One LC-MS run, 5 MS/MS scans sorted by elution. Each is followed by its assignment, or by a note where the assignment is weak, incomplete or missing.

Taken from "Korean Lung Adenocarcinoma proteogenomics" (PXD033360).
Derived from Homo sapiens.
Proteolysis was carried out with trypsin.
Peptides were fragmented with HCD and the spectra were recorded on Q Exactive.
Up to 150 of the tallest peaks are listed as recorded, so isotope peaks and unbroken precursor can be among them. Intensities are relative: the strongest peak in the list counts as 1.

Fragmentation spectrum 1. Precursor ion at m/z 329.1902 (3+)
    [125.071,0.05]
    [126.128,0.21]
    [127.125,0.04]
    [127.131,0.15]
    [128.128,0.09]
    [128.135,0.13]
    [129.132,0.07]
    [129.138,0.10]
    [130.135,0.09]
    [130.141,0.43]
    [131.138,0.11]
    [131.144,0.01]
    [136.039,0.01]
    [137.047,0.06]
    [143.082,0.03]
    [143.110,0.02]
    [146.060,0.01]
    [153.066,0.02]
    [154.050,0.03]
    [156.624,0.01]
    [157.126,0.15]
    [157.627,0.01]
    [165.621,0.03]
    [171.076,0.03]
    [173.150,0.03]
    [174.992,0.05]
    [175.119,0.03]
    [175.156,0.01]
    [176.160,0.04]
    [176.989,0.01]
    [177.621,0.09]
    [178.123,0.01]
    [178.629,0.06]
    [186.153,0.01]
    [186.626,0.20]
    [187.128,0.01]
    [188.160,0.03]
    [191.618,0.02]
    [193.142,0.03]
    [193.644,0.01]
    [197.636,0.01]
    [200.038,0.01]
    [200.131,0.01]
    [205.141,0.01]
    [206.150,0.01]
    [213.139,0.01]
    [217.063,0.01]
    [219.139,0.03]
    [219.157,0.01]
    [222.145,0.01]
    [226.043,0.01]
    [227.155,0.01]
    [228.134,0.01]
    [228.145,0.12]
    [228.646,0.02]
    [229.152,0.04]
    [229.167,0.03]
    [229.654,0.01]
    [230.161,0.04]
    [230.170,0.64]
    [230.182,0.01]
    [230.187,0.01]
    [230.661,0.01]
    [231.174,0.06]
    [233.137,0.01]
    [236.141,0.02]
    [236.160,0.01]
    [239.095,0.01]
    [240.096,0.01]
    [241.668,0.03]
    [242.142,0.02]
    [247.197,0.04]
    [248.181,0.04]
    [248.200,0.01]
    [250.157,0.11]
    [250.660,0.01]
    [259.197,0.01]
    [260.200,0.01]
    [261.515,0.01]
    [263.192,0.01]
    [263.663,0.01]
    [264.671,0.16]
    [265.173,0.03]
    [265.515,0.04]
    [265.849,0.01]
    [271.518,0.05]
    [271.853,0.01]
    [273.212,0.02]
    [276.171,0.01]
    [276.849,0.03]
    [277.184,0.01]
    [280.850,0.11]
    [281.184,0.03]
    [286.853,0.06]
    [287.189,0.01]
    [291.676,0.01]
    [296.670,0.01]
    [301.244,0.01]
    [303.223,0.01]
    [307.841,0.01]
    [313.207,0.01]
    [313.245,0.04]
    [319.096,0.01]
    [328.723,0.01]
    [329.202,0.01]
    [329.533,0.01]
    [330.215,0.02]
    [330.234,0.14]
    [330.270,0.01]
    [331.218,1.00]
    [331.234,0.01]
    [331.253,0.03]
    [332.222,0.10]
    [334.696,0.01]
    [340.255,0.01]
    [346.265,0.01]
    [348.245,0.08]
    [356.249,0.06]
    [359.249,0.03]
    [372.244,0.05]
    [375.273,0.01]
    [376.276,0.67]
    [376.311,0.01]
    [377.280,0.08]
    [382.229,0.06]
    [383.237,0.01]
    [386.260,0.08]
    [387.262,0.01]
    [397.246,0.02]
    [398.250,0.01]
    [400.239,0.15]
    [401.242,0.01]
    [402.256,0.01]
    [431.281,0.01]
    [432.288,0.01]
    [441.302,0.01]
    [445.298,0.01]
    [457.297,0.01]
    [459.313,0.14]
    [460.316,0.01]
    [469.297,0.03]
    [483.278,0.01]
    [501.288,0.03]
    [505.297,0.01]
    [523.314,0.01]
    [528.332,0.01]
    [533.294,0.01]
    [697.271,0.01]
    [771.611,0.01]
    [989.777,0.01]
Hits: unidentified

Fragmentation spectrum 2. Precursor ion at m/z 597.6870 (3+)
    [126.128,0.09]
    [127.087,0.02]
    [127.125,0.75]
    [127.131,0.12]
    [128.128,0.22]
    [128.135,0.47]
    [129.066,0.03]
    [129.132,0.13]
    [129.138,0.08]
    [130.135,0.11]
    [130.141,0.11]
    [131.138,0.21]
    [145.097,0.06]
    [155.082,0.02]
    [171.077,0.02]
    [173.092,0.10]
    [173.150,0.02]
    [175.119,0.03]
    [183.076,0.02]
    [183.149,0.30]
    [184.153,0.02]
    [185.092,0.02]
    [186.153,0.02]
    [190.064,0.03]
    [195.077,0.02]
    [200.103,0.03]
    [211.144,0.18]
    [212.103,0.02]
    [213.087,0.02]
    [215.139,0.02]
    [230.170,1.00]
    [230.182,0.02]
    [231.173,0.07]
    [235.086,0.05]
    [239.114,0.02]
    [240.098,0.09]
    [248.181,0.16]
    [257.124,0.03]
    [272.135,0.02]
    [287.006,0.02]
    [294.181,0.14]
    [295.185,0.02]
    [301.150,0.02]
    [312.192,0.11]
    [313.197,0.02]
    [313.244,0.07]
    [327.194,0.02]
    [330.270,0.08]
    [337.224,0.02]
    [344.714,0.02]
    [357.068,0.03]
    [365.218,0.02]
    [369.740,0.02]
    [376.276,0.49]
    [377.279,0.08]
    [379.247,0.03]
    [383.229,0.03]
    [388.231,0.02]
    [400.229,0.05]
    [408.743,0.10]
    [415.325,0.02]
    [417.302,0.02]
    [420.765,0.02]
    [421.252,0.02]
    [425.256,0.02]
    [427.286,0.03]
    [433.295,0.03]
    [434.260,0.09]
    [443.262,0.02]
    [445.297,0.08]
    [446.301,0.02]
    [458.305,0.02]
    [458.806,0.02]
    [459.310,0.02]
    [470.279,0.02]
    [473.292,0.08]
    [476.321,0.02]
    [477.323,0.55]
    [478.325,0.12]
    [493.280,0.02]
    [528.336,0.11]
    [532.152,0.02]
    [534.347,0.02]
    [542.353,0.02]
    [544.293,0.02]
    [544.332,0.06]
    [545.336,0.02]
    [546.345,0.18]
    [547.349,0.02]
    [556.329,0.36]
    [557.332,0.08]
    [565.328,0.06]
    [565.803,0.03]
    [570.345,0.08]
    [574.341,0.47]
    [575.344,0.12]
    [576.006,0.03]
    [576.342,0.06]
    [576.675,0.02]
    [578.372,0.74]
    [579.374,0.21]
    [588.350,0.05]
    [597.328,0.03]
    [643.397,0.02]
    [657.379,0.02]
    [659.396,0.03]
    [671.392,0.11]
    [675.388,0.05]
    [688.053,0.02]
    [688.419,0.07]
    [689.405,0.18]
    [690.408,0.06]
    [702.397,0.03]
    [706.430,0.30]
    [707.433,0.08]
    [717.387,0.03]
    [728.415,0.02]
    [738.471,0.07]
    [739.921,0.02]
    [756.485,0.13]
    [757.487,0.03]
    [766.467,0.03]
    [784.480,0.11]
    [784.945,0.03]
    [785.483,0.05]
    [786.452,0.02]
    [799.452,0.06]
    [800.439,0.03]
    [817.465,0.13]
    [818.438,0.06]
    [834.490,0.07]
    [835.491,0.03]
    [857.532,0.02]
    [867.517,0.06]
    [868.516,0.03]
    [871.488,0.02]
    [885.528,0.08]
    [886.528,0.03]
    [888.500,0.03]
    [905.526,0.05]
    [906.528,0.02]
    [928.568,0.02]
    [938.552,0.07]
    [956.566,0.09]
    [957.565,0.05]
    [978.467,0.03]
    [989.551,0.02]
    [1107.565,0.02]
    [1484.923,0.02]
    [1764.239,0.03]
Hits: no peptide assigned

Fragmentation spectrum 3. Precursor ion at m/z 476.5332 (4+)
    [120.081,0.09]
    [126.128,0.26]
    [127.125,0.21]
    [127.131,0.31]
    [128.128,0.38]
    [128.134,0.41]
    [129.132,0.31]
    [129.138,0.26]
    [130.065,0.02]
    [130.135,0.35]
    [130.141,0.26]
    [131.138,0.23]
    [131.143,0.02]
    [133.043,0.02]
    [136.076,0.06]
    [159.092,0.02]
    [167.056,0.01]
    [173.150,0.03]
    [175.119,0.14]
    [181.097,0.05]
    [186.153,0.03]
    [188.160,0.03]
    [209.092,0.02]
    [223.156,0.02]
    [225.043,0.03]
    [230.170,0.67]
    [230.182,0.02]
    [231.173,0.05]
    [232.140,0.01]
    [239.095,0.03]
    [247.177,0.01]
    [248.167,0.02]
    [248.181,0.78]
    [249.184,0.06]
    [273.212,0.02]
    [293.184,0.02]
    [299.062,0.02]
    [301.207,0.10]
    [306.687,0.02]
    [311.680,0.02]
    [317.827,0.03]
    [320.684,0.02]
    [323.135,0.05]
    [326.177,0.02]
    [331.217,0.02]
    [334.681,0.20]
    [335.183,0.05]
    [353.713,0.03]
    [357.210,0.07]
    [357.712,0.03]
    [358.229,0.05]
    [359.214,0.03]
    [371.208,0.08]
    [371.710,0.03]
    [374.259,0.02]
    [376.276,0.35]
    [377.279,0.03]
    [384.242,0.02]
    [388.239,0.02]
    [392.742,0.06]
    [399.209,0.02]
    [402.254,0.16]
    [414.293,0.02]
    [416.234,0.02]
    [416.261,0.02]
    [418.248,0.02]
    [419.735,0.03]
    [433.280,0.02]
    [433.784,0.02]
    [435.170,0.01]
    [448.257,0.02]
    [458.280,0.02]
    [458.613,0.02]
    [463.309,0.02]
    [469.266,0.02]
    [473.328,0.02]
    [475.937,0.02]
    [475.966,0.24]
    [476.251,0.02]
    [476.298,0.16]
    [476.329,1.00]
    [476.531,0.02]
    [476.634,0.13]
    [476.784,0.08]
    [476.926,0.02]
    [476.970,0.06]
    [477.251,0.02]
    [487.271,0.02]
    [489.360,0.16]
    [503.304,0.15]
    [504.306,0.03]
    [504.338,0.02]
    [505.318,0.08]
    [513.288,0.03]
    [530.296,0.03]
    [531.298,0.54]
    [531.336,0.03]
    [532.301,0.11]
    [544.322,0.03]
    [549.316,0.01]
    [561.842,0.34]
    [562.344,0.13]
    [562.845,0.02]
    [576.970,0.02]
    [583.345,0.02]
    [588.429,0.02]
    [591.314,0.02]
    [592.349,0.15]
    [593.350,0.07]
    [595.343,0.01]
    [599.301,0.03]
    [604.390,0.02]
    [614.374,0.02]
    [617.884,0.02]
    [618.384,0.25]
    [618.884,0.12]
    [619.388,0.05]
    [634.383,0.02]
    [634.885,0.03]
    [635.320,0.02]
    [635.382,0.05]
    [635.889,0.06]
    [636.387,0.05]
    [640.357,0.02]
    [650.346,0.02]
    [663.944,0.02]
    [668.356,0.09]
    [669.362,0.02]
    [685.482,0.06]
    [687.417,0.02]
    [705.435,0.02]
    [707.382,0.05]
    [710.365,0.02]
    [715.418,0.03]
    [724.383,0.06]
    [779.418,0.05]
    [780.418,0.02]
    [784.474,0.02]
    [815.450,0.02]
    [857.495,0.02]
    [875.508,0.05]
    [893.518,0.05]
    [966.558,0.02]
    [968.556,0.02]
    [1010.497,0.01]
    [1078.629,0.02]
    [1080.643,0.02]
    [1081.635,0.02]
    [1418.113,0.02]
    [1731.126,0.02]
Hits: no peptide assigned

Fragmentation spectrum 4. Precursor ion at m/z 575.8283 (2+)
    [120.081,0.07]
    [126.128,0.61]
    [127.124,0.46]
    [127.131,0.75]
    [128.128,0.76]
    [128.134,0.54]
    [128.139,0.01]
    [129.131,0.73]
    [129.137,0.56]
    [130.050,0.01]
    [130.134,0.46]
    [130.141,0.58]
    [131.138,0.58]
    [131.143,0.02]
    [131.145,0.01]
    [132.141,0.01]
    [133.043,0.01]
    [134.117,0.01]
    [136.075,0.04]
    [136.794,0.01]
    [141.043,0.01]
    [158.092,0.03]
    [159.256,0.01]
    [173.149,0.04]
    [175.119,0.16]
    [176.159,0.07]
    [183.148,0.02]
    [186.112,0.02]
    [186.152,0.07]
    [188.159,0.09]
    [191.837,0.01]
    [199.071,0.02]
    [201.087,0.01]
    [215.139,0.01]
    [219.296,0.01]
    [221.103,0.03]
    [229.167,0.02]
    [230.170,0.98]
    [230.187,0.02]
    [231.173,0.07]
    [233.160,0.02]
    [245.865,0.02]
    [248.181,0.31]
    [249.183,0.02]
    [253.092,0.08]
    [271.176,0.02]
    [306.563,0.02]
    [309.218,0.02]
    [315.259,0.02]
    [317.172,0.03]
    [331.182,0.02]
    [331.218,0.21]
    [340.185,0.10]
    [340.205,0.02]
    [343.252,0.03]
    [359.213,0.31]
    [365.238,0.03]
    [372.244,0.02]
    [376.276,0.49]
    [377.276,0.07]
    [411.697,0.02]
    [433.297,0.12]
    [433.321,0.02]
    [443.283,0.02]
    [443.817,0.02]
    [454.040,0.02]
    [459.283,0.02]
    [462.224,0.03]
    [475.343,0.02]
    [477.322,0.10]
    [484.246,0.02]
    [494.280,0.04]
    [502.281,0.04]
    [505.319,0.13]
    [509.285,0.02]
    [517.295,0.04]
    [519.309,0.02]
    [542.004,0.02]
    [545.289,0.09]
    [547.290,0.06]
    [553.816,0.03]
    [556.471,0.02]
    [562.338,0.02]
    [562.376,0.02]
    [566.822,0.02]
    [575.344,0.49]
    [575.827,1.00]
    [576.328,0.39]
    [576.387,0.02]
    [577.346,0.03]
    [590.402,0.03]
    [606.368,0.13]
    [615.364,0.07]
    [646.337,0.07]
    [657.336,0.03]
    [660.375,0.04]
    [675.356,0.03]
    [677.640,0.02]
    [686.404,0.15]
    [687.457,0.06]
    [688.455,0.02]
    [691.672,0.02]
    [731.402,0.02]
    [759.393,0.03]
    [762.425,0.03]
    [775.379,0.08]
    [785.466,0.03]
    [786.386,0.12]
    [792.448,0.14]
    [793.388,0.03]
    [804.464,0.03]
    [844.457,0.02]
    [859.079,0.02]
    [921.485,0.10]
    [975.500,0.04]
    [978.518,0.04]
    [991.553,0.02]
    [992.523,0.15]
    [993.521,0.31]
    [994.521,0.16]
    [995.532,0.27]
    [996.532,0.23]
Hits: no peptide assigned

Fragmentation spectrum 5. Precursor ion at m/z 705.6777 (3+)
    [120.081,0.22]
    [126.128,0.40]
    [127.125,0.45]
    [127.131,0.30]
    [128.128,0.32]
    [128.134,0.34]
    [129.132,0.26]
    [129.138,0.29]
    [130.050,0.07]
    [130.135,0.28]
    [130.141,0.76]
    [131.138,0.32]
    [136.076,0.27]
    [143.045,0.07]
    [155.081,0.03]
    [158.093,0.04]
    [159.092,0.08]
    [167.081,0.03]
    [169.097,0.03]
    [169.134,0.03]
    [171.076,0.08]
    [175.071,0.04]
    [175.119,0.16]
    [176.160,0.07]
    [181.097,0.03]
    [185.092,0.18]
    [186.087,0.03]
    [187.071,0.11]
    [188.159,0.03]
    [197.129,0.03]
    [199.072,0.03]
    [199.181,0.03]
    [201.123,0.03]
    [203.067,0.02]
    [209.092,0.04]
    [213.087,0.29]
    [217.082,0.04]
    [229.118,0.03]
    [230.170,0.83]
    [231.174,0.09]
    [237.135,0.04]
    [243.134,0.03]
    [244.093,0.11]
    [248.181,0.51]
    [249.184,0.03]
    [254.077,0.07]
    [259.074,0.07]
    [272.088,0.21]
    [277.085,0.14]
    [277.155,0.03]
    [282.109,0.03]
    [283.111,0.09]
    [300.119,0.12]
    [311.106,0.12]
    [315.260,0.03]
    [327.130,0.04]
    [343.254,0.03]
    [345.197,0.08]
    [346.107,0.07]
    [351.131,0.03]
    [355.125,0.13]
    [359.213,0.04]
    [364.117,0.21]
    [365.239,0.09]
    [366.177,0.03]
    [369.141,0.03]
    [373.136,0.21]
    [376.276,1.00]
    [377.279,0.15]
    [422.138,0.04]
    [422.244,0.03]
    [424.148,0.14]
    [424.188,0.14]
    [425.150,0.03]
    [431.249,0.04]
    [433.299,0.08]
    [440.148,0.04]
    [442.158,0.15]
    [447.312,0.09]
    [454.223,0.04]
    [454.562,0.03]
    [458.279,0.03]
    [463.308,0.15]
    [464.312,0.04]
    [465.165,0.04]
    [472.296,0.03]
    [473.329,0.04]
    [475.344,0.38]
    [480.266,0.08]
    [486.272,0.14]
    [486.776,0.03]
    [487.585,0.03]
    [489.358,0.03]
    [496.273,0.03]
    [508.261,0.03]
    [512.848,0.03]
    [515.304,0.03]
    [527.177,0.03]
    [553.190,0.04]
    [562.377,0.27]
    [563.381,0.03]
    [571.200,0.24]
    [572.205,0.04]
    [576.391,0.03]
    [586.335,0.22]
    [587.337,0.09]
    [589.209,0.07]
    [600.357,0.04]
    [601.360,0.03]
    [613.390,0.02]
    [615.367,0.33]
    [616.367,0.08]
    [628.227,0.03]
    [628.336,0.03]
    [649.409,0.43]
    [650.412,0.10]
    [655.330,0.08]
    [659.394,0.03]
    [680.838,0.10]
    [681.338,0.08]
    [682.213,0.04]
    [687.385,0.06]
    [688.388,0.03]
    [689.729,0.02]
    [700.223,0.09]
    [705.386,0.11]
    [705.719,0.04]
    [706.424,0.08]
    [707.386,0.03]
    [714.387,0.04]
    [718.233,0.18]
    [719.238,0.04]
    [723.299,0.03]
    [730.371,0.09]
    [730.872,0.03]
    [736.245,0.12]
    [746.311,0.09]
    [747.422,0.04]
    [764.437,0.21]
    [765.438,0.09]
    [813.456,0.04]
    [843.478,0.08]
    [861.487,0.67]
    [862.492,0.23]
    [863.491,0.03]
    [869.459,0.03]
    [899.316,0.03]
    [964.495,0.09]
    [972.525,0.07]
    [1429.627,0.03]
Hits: no reliable match